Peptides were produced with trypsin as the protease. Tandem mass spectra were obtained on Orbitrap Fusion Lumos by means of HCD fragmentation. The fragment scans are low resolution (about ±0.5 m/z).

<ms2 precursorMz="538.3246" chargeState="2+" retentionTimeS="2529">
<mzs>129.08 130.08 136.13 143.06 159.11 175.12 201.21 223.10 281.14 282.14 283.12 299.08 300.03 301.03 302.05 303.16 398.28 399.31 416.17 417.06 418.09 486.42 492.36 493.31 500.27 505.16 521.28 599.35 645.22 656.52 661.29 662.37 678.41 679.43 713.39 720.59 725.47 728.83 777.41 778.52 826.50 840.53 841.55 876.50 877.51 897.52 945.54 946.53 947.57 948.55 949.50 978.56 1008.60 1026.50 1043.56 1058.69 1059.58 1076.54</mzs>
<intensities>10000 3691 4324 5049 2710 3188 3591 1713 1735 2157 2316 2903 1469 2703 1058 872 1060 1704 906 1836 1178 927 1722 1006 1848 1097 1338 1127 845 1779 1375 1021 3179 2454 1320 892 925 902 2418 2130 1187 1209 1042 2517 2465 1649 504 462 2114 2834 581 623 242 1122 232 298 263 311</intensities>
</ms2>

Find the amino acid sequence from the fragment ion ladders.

The neutral mass of the precursor (m/z 538.3246, 2+) is 1074.635 Da.

y ions, from the C-terminus, starting at water plus a proton (19.018):
y1 175.12: +156.10 = R
y? 492.36: +317.24 = a gap that could be M + W
y? 678.41: +186.05 = W
y? 777.41: +99.00 = V
y? 876.50: +99.09 = V
y? 947.57: +71.07 = A
From the end of the y ladder to the whole peptide (MH+): 128.07 = K/Q

b fragments, read from the N-terminus, starting with one proton (1.007):
b? 299.08: +298.07 = a gap of unknown composition
b? 398.28: +99.20 = V

The steps fix (K/Q)AVVW(317.24 Da)R, where a mass stands for residues that they leave open.

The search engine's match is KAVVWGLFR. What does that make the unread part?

- GLF: calculated 317.174, observed 317.24
Peptide mass: 1074.634 Da (calculated).

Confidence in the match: 99%
Annotated peaks:
mz,ion
159.11,imm. W
175.12,y1
281.14,b3-H2O
282.14,b3-NH3
299.08,b3
398.28,b4
492.36,y4
661.29,y5-NH3
678.41,y5
777.41,y6
876.50,y7
947.57,y8